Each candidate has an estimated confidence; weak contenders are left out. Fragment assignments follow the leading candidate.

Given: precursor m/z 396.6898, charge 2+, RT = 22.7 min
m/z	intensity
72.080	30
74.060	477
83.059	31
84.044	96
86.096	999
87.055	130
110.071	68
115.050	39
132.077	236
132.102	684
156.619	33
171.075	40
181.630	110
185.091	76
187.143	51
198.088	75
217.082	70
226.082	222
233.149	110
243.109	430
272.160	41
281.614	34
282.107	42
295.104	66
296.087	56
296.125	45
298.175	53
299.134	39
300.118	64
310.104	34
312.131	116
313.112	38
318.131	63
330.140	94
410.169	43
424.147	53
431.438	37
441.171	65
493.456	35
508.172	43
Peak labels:
132.10 y1 +L
233.15 y2 +T
243.11 b2 +NQ
330.14 b3 +S
226.08 b2-NH3
312.13 b3-H2O
313.11 b3-NH3
441.17 b4-H2O
87.06 a1
217.08 internal SE
300.12 internal SET-H2O
318.13 internal SET
74.06 T immonium
84.04 E-H2O immonium
86.10 L/I immonium
Candidate: NQSETTL - very likely, 90%
Modified residues: none | Chemical formula: C31H53N9O15 | Theoretical neutral mass: 791.3661 Da | Share of listed intensity explained: 72% | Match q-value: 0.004 | Order not fixed by the main ion series: N1-Q2, E4-T5

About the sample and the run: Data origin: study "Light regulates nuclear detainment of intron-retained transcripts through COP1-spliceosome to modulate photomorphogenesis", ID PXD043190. Source species: Arabidopsis thaliana. Experimental condition: genotype: DCS2 overexpression (YFP tag); treatment: immunoprecipitation bait DCS2 (YFP tag). Digestion was done with trypsin. Tandem mass spectra were obtained on Orbitrap Fusion by means of HCD fragmentation.